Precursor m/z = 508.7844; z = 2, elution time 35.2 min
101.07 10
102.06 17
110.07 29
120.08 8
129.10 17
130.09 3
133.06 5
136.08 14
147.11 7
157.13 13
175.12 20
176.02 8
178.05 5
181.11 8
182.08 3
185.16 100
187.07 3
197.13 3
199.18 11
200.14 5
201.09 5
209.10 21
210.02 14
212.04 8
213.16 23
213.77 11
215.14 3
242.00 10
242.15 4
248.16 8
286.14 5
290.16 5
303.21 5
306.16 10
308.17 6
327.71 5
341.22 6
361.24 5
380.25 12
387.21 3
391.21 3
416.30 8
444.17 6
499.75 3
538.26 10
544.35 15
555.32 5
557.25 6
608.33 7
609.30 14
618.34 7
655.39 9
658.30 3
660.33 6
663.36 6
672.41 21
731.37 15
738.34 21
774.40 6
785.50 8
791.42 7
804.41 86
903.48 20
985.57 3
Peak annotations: [(147.11, "y1 +K"), (248.16, "y2 +T"), (361.24, "y3 +L"), (618.34, "y5 +EQ"), (804.41, "y7 +GE"), (903.48, "y8 +V"), (213.16, "b2 +LV"), (129.10, "y1-H2O"), (130.09, "y1-NH3"), (185.16, "a2"), (286.14, "internal VGE"), (444.17, "internal GEEQ"), (101.07, "immonium Q"), (102.06, "immonium E")]
Assignment: LVGEEQLTK
Estimated probability: 0.99
Mods: none; Molecular formula: C44H77N11O16; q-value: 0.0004; Protein match: Ataxin-10 (Atxn10, P28658); Organism: Mus musculus; Observed mass: 1015.554 Da; Residues the ladder does not order: G3-E4, E5-Q6

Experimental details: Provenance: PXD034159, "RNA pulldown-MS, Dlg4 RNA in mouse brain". Sampled organism(s): Mus musculus. Sample conditions: material: brain lysate; extract: RNA pulldown eluate (biotin elution). Proteins were digested with trypsin. Acquisition was done on Q Exactive HF.